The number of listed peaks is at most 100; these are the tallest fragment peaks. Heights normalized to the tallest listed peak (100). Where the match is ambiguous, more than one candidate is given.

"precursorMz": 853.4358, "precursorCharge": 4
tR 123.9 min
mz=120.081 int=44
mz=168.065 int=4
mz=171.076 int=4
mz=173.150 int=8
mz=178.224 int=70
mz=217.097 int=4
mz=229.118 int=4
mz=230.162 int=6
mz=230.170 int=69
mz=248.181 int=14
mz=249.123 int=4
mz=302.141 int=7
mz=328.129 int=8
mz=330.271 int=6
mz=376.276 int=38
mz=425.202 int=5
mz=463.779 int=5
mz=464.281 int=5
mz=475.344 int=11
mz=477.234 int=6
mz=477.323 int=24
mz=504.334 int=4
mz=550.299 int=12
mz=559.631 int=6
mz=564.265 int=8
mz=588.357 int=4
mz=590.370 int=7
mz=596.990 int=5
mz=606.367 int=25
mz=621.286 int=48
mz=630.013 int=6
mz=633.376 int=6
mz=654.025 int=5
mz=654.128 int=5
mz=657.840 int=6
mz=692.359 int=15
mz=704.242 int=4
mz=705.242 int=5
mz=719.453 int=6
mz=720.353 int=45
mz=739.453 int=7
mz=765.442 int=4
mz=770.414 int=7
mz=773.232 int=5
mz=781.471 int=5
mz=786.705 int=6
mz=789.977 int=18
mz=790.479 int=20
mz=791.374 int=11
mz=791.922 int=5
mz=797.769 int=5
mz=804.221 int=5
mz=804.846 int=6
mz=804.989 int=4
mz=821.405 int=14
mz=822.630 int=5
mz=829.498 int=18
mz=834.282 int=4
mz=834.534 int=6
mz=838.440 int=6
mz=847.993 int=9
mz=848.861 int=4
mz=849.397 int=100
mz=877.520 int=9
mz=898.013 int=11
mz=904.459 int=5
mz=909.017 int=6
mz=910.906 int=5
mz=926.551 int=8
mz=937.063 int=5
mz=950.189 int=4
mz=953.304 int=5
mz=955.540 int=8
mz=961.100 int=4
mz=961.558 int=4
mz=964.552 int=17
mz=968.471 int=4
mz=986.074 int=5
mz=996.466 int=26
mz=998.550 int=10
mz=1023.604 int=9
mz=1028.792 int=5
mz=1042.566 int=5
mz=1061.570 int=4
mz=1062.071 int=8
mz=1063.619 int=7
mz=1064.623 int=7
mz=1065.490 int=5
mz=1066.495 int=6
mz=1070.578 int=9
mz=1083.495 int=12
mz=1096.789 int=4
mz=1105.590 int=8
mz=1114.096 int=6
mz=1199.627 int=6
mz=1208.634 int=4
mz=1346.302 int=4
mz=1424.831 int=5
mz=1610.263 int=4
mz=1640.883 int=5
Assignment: [TMT6plex]-SC[Carbamidomethyl]SGVEFSTSGSSNTDTGK[TMT6plex]VSGTLETK[TMT6plex] 99%
Molecular formula: C133[13C]12H239N34[15N]3O54S
Mass error: +0.4 ppm
Intensity explained: 60%
Bonds covered: 20 of 26
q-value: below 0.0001
Measured neutral mass: 3409.714 Da
Stretches of unproven order: S1-C2, G11-S12, S13-N14, T15-D16, G18-K19, G22-T23
Assigned peaks: Imm-F 120.081, int VE 229.118, y2-H2O 2+ 230.162, tag ion 230.170, y1 376.276, b2 477.234, y2 477.323, b3 564.265, y3-H2O 588.357, y3 606.367, b4 621.286, a5 692.359, y4 719.453, b5 720.353, y10 2+ 739.453, y11-NH3 2+ 781.471, y11 2+ 789.977, y11 2+ M+1 790.479, a6 821.405, b6 849.397, y6 877.520, y13 2+ 898.013, y7 964.552, a7 968.471, b7 996.466, y15 2+ 998.550, y17-H2O 2+ 1061.570, y17-NH3 2+ 1062.071, y8 1063.619, y8 M+1 1064.623, b8-H2O 1065.490, b8-H2O M+1 1066.495, y17 2+ 1070.578, b8 1083.495, y18-NH3 2+ 1105.590, y18 2+ 1114.096, y20-NH3 2+ 1199.627

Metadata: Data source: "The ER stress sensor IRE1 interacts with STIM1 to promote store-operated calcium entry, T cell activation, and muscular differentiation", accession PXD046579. Taxonomy: Mus musculus. Phosphoproteomic comparison of IRE1 knockout mouse embryonic fibroblasts with knockout cells re-expressing HA-tagged IRE1, grown in 25 mM glucose medium. Biological replicates of both genotypes were TMT-labelled, pooled and analysed in a single multiplexed run after phosphopeptide enrichment. Lysis, trypsin digestion, TMT labelling, pooling, Fe-NTA phosphopeptide enrichment; nanoLC C18 180 min gradient on Orbitrap Fusion Lumos, DDA with HCD MS2 in Orbitrap. Proteolytic enzyme: trypsin. Note that the data were acquired on Orbitrap Fusion Lumos with HCD fragmentation.